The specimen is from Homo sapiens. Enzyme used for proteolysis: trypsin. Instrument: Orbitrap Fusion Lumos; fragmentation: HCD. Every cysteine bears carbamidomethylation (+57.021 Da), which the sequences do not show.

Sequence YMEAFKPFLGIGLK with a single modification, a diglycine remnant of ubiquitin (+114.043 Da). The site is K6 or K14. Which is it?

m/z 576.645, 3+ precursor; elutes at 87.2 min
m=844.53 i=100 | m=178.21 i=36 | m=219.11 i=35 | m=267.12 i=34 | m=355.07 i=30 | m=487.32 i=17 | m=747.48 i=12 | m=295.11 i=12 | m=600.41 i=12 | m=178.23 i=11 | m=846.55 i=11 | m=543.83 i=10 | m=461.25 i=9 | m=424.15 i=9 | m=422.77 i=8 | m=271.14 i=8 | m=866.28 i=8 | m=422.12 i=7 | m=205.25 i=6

y5+ at 487.32, y7+ at 747.48 and y8+ at 844.53 can be matched with the modification on K6, but not with it on K14. K6 is the modified position, so the peptide reads YMEAFK(gg)PFLGIGLK.

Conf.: almost certain, 99%
Identified fragments:
487.32: y5+
600.41: y6+
747.48: y7+
844.53: y8+
422.77: y8++
543.83: y9++
295.11: b2+
424.15: b3+
267.12: a2+
219.11: internal-AF
461.25: internal-AFK(gg)